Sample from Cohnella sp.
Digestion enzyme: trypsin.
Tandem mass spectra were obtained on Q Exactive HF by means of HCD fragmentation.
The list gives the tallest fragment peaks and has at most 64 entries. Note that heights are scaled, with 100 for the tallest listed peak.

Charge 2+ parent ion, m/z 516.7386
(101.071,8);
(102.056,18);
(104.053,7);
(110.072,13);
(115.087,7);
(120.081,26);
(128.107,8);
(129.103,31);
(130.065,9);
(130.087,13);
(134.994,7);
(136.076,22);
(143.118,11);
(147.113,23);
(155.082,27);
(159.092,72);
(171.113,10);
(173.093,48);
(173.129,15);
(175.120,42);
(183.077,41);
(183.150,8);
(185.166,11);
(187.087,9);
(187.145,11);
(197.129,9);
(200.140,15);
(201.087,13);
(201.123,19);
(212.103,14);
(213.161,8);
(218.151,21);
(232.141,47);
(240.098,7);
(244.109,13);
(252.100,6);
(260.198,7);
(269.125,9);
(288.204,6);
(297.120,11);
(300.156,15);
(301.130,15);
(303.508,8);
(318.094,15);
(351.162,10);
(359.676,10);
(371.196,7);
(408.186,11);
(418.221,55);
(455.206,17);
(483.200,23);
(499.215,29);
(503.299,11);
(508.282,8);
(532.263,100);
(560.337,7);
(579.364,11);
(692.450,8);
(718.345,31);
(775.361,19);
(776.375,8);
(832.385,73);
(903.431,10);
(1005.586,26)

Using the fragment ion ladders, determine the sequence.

A precursor at m/z 516.7386 with charge 2+ means a neutral mass of 1031.463 Da.

y ladder as read from the C-terminus, with water plus a proton (19.018) as the base:
y1 175.120: +156.102 = R
y2 232.141: +57.021 = G
y3 418.221: +186.080 = W
y4 532.263: +114.042 = N
y5 718.345: +186.082 = W
y6 775.361: +57.016 = G
y7 832.385: +57.024 = G
y8 903.431: +71.046 = A
Last y ion to whole peptide (MH+): 129.04 = E

The spectrum matches EAGGWNWGR, whose calculated mass is 1031.457 Da.

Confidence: confident
Peak assignments:
102.056 a1
159.092 W immonium
173.093 a2
175.120 y1
183.077 b2-18
201.087 b2
232.141 y2
240.098 b3-18
244.109 internal GW
297.120 b4-18
301.130 internal WN
351.162 y5-17^2
359.676 y5^2
408.186 y7-17^2
418.221 y3
483.200 b5-18
532.263 y4
718.345 y5
775.361 y6
832.385 y7
903.431 y8